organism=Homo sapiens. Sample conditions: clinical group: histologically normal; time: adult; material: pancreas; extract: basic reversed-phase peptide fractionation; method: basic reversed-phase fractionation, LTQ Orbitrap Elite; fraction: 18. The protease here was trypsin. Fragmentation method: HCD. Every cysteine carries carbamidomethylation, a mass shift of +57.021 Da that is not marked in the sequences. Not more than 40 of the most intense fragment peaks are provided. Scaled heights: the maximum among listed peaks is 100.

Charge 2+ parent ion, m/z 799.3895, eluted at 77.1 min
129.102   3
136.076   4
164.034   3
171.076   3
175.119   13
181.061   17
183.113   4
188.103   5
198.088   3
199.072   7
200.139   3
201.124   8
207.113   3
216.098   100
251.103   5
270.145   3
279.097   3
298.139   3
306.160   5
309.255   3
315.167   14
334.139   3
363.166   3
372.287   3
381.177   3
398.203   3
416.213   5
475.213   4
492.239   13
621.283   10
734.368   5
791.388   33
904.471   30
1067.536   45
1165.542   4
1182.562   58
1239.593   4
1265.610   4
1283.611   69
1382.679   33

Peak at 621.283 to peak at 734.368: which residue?
Taking the difference yields 113.085, in agreement with leucine or isoleucine (L/I), residue mass 113.084.

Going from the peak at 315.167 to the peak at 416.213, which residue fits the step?
The distance between the peaks is 101.046, which fits the residue mass of threonine (T), 101.048.

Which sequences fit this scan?
SQVTN(deam)YLGIEWMR
Estimated confidence: almost certain

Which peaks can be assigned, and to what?
immonium Y = 136.076; y1 = 175.119; VT-18 internal = 183.113; a2 = 188.103; b2-18 = 198.088; b2-17 = 199.072; VT internal = 201.124; b2 = 216.098; N(deam)Y-28 internal = 251.103; N(deam)Y internal = 279.097; b3-17 = 298.139; y2 = 306.160; b3 = 315.167; b4-18 = 398.203; b4 = 416.213; y3-17 = 475.213; y3 = 492.239; y4 = 621.283; y5 = 734.368; y6 = 791.388; y7 = 904.471; y8 = 1067.536; y9-17 = 1165.542; y9 = 1182.562; y10-18 = 1265.610; y10 = 1283.611; y11 = 1382.679

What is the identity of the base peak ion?
The identity of the m/z 216.098 peak is b2: the first 2 residues (SQ), charge 1+.

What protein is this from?
Glycine amidinotransferase, mitochondrial (GATM, P50440), residues 270 to 282.